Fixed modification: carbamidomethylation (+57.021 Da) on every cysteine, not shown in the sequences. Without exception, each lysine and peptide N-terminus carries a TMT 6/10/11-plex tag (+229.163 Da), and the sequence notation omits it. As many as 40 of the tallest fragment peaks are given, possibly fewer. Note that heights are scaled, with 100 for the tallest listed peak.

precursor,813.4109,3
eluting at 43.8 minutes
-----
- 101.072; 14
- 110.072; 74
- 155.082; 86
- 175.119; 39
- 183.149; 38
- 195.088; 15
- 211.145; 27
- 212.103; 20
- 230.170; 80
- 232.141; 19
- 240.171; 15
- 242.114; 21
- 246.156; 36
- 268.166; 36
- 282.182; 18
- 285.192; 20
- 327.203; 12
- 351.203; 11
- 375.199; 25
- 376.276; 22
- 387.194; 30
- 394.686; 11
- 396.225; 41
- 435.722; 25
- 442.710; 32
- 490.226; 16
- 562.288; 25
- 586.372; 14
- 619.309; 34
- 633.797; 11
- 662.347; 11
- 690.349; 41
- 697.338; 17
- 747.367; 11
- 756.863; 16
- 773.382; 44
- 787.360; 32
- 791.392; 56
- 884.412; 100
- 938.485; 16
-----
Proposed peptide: CTAGATPLASPGLQPPAEDEAR (confidence 90%)
Explained intensity: 58% | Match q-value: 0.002 | Protein match: Ryanodine receptor 1 (Ryr1, E9PZQ0) | Protein positions: 1304-1325 | Protein's organism: Mus musculus | Observed mass: 2437.211 Da | Stretches of unproven order: C1-A3, P7-Q14, P16-E18
Annotated peaks:
m/z 101.072: imm(Q)
m/z 175.119: y1
m/z 230.170: cleaved tag
m/z 242.114: int. SPG
m/z 246.156: y2
m/z 268.166: int. PGL
m/z 282.182: int. PLA
m/z 375.199: y3
m/z 396.225: int. PGLQ
m/z 442.710: y8^2
m/z 490.226: y4
m/z 562.288: b3
m/z 619.309: b4
m/z 662.347: a5
m/z 690.349: b5
m/z 773.382: b6-18
m/z 787.360: y7
m/z 791.392: b6
m/z 884.412: y8

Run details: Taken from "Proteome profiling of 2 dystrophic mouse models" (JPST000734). The origin of the sample is Mus musculus. Sample details: strain: C57BL/6 background; material: tibialis anterior muscle; health: mixed: healthy and Duchenne muscular dystrophy models; time: 16 weeks of age; multiplexed genotypes: wild type, mdx, mdx52 (3 mice each); fraction: IEF fraction 30. Proteolytic enzyme: trypsin. The instrument in this experiment was Q Exactive; ions were fragmented by HCD.